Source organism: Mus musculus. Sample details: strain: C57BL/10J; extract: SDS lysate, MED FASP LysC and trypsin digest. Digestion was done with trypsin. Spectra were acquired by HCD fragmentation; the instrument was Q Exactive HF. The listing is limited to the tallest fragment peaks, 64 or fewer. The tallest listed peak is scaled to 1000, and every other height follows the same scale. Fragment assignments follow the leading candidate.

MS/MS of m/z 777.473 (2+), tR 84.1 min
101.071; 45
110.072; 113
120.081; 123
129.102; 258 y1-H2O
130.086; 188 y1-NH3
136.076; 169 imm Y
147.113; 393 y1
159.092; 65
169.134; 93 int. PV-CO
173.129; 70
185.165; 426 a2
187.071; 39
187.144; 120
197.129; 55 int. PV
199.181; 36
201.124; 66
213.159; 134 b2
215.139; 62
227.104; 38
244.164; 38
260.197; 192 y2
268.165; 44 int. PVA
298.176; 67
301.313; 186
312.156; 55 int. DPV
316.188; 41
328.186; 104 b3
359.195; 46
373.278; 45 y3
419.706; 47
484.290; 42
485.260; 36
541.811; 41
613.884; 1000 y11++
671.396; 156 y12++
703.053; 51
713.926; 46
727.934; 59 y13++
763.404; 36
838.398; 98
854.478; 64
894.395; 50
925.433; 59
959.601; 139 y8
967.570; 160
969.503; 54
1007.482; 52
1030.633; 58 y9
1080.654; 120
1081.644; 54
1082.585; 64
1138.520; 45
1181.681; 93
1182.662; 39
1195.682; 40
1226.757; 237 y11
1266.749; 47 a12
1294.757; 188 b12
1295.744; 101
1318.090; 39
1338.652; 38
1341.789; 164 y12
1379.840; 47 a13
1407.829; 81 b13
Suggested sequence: VIDPVAPRYVALLK [0.98]
Mods: none; Calculated monoisotopic mass: 1552.9341 Da; Matched intensity: 62%; Backbone bonds with an ion: 8 of 13; Neutral mass: 1552.931 Da; Order taken from the database: P4-V5, P7-A11